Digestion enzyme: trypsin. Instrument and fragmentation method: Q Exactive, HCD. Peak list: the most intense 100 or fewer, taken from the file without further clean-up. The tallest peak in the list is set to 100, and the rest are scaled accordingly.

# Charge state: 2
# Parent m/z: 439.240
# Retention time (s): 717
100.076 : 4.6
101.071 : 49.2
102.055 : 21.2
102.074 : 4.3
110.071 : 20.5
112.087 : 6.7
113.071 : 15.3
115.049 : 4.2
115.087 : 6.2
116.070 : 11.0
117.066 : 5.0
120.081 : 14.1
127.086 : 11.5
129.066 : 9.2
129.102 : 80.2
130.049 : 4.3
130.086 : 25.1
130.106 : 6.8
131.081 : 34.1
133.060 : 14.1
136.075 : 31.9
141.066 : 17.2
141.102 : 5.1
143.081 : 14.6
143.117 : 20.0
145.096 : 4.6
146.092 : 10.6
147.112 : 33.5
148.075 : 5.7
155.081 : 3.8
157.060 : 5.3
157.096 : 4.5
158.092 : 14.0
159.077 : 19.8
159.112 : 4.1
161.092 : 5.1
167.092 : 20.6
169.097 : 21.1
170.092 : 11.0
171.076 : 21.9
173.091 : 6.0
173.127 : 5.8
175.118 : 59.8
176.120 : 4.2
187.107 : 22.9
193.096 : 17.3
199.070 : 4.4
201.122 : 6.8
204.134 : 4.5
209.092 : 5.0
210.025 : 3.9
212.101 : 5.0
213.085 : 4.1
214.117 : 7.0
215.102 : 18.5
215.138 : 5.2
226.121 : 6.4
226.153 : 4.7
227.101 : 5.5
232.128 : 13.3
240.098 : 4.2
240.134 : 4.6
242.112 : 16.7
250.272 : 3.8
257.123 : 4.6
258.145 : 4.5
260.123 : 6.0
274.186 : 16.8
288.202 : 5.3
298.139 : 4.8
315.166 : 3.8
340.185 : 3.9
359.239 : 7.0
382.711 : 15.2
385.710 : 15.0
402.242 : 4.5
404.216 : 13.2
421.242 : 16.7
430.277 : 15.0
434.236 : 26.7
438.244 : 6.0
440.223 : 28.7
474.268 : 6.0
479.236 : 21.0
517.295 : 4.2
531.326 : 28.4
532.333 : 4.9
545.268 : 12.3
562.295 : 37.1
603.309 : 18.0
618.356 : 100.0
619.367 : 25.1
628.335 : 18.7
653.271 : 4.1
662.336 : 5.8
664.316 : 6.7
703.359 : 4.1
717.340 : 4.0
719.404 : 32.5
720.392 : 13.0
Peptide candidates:
1. [Carbamidomethyl]-TTSTAIAR	highly likely
Monoisotopic mass: 876.4665 Da; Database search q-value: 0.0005
Marked peaks:
* 175.118 = y1
* 359.239 = y3
* 430.277 = y4
* 531.326 = y5
* 618.356 = y6
* 719.404 = y7
* 159.077 = b1
* 260.123 = b2
* 703.359 = b7
* 158.092 = y1-NH3
* 242.112 = b2-H2O
* 131.081 = a1
* 232.128 = a2
* 112.087 = imm R-NH3
* 176.120 = y1 M+1
* 532.333 = y5 M+1